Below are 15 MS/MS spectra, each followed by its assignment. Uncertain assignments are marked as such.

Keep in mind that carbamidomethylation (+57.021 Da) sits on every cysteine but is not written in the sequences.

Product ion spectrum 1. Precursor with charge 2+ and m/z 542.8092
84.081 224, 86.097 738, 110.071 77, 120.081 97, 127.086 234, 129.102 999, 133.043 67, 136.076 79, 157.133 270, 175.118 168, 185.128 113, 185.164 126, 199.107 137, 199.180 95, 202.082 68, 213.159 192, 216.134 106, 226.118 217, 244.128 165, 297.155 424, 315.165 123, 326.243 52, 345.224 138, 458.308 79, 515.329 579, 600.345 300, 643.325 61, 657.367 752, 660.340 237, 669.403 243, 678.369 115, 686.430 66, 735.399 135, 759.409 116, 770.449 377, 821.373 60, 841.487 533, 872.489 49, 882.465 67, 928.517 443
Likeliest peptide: no peptide assigned

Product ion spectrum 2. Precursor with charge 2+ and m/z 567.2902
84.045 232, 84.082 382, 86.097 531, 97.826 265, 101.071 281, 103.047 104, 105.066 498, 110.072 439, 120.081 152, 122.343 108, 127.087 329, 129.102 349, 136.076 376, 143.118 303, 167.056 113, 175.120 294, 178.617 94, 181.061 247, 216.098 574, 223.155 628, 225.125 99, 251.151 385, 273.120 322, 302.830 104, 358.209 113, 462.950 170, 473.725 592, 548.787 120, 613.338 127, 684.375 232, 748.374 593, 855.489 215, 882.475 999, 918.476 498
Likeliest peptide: SQGIAAM(ox)AVNR, probability 0.65
Peaks accounted for:
- y7, 748.374
- b2, 216.098
- immonium L/I, 86.097
- y9, 918.476
- b3, 273.120
- y1, 175.120
- immonium Q, 101.071
- y7-CH4SO, 684.375
- immonium Q-NH3, 84.045
- y6-CH4SO, 613.338

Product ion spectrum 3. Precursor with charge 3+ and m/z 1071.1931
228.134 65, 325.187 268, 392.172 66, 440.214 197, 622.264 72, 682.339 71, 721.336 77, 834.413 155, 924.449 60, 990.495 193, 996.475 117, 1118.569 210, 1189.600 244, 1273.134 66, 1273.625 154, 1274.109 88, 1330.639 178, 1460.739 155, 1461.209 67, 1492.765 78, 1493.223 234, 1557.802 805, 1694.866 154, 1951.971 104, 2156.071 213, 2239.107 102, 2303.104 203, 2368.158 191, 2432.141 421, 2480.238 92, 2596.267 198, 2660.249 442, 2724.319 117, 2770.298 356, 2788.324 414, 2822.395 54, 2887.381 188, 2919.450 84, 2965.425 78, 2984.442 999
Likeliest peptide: AGVPVQDIEM(ox)WQFHPTGIAGAGVLVTEGCR, probability 0.98
Error: -0.5 ppm | Matched intensity: 88% | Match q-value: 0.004
Peaks accounted for:
- y27, 2984.442
- y16, 1557.802
- y24, 2660.249
- y22, 2432.141
- y25, 2788.324
- y25-H2O, 2770.298
- b4, 325.187
- y12, 1189.600
- y20, 2156.071
- y11, 1118.569
- y21, 2303.104
- y24-CH4SO, 2596.267
- internal-PVQD, 440.214
- y9, 990.495
- y22-CH4SO, 2368.158
- y26, 2887.381
- y24²⁺, 1330.639
- y15, 1460.739
- y7, 834.413
- y17, 1694.866
- y23²⁺+i, 1273.625
- y25-CH4SO, 2724.319
- y19-H2O, 1951.971
- y21-CH4SO, 2239.107
- y6, 721.336
- y5, 622.264
- internal-PVQDIE, 682.339
- y3, 392.172
- y23²⁺, 1273.134
- b3, 228.134

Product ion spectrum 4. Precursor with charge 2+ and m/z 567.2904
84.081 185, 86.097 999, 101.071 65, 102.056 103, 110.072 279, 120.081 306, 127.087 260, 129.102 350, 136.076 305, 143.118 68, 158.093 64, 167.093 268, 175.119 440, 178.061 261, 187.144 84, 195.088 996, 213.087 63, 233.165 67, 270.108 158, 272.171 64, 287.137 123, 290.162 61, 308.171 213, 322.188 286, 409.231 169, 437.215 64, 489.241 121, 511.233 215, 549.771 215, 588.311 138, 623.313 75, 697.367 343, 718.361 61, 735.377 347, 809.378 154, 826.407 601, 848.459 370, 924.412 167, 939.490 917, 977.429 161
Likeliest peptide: GHLEFFVER, probability 0.80
Peaks accounted for:
- immonium L/I, 86.097
- b2, 195.088
- y7, 939.490
- y6, 826.407
- y1, 175.119
- y5, 697.367
- immonium F, 120.081
- immonium H, 110.072
- a2, 167.093
- b3, 308.171
- y6-NH3, 809.378
- y2-NH3, 287.137
- immonium E, 102.056
- b4, 437.215
- y1-NH3, 158.093
- b3-H2O, 290.162

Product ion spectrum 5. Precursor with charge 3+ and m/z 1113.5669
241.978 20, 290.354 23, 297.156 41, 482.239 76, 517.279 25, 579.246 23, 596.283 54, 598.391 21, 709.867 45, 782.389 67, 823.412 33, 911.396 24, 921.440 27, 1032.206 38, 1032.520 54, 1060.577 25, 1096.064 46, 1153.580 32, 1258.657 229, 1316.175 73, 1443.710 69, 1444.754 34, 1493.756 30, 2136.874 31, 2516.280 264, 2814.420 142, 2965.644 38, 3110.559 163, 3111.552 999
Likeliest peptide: VQPQAGQNPIDAGAAAGVLSAEQAQALHQAEAAR, probability 0.60
Peaks accounted for:
- y32, 3111.552
- y26, 2516.280
- y26²⁺, 1258.657
- internal-PQAGQ, 482.239
- y30²⁺, 1443.710
- y7, 782.389
- internal-PQAGQN, 596.283
- y23²⁺, 1096.064
- internal-PQA, 297.156
- b8, 823.412
- y24²⁺, 1153.580
- y14, 1493.756
- y5, 517.279

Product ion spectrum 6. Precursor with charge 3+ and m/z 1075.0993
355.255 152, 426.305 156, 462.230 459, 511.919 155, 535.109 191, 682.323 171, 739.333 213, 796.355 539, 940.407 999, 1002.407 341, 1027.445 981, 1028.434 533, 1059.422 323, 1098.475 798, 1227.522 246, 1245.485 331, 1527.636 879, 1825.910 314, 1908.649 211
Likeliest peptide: GGSGGSHGGGSGFGGESGGSYGGGEEASGSGGGYGGGSGK, probability 0.90
Error: +0.6 ppm | Matched intensity: 79% | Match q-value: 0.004 | Protein's organism: Homo sapiens
Peaks accounted for:
- y12, 940.407
- y13, 1027.445
- y19, 1527.636
- y14, 1098.475
- y10, 796.355
- y6, 462.230
- b13, 1002.407
- b16, 1245.485
- b14, 1059.422
- y15, 1227.522
- y9, 739.333
- y8, 682.323

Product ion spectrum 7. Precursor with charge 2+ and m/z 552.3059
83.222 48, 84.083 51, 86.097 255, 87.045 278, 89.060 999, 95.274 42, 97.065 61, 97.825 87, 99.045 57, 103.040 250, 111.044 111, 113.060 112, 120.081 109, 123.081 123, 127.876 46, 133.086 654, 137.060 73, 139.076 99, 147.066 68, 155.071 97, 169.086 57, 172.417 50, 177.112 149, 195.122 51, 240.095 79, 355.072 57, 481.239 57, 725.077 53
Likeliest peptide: unidentified

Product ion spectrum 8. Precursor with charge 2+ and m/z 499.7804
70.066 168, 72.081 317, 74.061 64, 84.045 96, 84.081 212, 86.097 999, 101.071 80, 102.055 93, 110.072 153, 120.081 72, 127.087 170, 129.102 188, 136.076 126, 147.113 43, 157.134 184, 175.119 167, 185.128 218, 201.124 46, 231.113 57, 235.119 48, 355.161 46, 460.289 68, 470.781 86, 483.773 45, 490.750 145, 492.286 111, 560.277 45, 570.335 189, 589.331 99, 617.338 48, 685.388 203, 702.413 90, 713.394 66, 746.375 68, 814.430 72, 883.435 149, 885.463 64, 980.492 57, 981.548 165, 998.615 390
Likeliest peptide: LAEPEQLAK, probability 0.80
Peaks accounted for:
- immonium L/I, 86.097
- b2, 185.128
- immonium K-NH3, 84.081
- y6, 685.388
- y1-H2O, 129.102
- a2, 157.134
- immonium P, 70.066
- immonium E-H2O, 84.045
- immonium E, 102.055
- immonium Q, 101.071
- y7, 814.430
- y8, 885.463
- y2-NH3, 201.124
- internal-PEQ, 355.161
- y1, 147.113

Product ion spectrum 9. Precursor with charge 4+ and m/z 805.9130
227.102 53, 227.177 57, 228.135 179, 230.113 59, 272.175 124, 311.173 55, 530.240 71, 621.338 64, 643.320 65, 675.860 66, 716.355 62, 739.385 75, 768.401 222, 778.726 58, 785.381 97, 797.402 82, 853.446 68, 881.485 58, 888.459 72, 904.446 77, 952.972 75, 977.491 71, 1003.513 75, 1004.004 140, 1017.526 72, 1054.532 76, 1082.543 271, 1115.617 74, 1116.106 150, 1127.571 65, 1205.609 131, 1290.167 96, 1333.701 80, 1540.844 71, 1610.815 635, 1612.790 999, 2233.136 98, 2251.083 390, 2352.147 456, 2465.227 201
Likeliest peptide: INTQWLLTSGTTEANAWKSTLVGHDTFTK, probability 0.90
Error: +0.9 ppm | Matched intensity: 68% | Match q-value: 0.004 | Protein's organism: Streptomyces avidinii
Peaks accounted for:
- b15-H2O, 1612.790
- parent²⁺, 1610.815
- y22, 2352.147
- y21, 2251.083
- y20²⁺, 1082.543
- y23, 2465.227
- b2, 228.135
- y11, 1205.609
- y12, 1333.701
- y8, 904.446
- y18²⁺, 1003.513
- y17²⁺, 952.972
- b6-NH3, 739.385
- y9, 1017.526
- y16²⁺, 888.459
- b5, 643.320
- internal-TQ, 230.113
- internal-LL, 227.177
- b3-H2O, 311.173

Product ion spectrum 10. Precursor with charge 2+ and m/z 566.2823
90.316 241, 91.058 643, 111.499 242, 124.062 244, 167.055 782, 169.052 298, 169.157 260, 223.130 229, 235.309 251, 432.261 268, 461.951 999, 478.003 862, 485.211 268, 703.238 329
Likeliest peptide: M(ox)KHDTALGSR, probability 0.55
Peaks accounted for:
- y4, 432.261

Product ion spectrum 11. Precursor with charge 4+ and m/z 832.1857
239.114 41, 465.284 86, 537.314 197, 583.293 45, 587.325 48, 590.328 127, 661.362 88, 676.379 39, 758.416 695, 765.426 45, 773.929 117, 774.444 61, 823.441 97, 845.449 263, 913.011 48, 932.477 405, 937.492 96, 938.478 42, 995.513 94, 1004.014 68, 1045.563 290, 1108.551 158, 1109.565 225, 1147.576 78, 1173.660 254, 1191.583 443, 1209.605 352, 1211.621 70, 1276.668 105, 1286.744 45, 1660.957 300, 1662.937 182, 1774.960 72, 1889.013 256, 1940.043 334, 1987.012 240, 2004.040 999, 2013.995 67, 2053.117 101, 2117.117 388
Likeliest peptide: IITHPNFNGNTLDNDIM(ox)LIKLSSPATLNSR, probability 0.99
Error: +0.0 ppm | Matched intensity: 79% | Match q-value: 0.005 | Protein's organism: Sus scrofa
Peaks accounted for:
- y18, 2004.040
- y7, 758.416
- b11-H2O, 1191.583
- y9, 932.477
- y19, 2117.117
- b11, 1209.605
- y18-CH4SO, 1940.043
- y10, 1045.563
- y8, 845.449
- y17, 1889.013
- y11, 1173.660
- y18-NH3, 1987.012
- b10, 1108.551
- y5, 590.328
- y14²⁺, 773.929
- y19-CH4SO, 2053.117
- b7, 823.441
- b8, 937.492
- y6, 661.362
- b4, 465.284
- y16, 1774.960
- y11²⁺, 587.325
- y12, 1286.744
- y14-NH3²⁺, 765.426
- internal-TH, 239.114
- b6, 676.379

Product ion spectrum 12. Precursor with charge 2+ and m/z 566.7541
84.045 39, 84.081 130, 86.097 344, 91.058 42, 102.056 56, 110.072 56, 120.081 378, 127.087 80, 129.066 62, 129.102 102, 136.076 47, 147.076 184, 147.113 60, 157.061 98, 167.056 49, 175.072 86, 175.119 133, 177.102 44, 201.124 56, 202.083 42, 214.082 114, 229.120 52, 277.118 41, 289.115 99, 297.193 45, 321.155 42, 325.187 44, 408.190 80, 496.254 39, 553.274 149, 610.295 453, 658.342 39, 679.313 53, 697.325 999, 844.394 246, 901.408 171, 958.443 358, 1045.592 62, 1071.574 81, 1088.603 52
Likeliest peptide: no peptide assigned

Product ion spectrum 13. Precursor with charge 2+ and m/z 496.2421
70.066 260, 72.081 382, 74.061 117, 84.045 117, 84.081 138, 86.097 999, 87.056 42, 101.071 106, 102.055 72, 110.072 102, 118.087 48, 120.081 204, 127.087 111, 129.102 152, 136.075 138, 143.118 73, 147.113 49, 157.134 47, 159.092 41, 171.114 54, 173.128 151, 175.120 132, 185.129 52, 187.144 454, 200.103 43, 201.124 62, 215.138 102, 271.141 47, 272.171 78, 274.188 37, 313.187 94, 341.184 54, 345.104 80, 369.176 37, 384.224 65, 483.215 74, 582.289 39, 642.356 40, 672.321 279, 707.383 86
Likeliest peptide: unknown

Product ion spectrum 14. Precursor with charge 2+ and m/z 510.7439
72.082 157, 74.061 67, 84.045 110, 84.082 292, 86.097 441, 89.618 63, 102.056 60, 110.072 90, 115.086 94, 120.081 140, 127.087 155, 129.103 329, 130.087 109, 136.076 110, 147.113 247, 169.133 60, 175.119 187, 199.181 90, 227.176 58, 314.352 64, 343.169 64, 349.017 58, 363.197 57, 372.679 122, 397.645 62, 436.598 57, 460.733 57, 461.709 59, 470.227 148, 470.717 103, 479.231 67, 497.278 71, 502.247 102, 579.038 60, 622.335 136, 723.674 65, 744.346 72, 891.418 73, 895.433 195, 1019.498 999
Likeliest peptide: not identified

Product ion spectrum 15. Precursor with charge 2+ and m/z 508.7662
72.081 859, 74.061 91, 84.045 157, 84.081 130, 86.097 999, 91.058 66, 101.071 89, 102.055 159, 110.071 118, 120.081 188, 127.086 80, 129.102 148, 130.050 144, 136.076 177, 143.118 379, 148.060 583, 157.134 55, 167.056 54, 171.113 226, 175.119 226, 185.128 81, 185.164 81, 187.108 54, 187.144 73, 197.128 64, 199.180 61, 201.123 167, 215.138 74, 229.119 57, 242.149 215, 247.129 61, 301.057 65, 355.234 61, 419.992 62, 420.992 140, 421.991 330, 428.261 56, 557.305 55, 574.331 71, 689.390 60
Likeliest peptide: AVALAEQSVE, probability 0.80
Peaks accounted for:
- immonium L/I, 86.097
- immonium V, 72.081
- y1, 148.060
- a2, 143.118
- b2, 171.113
- b3, 242.149
- immonium E, 102.055
- immonium E-H2O, 84.045
- y1-H2O, 130.050
- immonium Q, 101.071
- internal-AL, 185.128
- y2, 247.129
- b4, 355.234
- y2-H2O, 229.119
- internal-AL-CO, 157.134
- internal-SV, 187.108

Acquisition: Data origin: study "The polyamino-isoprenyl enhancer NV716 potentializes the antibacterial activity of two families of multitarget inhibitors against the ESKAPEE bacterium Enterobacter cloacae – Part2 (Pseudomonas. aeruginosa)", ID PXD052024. Material from Pseudomonas aeruginosa BWHPSA046 was analysed. Target proteins of the cyclophostin/cyclipostin analog inhibitor probe CyC32yne were captured from a total lysate of Pseudomonas aeruginosa PAO1 by click-chemistry activity-based protein profiling. Probe-treated lysate was compared with a DMSO control lysate by label-free proteomics. Lysate (1 mg/mL) incubated with CyC32yne 200 µM or DMSO overnight; click reaction with desthiobiotin-PEG3-azide; acetone precipitation; streptavidin enrichment; in-gel trypsin digestion; nanoLC-MS/MS on Q Exactive Plus (HCD). The digesting enzyme was trypsin. Analysis was carried out on Q Exactive Plus. The software merged each recognised isotope cluster into one peak at charge 1.